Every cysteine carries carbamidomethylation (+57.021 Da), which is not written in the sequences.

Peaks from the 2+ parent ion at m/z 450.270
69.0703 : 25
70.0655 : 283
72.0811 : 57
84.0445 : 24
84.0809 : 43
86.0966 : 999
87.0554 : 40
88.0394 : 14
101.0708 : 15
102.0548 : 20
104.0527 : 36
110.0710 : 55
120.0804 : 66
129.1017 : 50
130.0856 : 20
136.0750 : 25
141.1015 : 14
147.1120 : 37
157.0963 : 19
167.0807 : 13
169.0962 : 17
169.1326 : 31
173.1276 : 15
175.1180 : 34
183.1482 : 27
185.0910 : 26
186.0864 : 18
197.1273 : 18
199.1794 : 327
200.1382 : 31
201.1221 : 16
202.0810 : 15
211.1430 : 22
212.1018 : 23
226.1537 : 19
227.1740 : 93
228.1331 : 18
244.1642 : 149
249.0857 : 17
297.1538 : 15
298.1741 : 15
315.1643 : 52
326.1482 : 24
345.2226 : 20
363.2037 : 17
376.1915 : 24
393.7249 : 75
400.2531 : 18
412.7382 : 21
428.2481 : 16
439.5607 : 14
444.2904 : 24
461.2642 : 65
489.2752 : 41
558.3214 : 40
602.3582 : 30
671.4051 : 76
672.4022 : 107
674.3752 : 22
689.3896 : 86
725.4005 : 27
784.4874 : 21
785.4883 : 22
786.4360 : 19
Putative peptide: LPSIREGK [medium]
Precursor neutral mass: 898.525 Da
Peak labels:
* 70.0655 = Imm-P
* 84.0445 = Imm-E-18
* 84.0809 = Imm-K-17
* 86.0966 = Imm-L/I
* 102.0548 = Imm-E
* 129.1017 = y1-18
* 130.0856 = y1-17
* 147.1120 = y1
* 157.0963 = internal PS-28
* 167.0807 = internal PS-18
* 173.1276 = internal SI-28
* 183.1482 = a2
* 185.0910 = internal PS
* 201.1221 = internal SI
* 211.1430 = b2
* 298.1741 = b3
* 315.1643 = y3-18
* 393.7249 = y7^2
* 489.2752 = y4
* 602.3582 = y5
* 689.3896 = y6
* 786.4360 = y7

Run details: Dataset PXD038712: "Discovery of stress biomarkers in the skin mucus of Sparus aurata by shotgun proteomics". Source species: Sparus aurata. Sample conditions: material: skin mucus; treatment: hypoxia. Protease: trypsin. The data come from Q Exactive.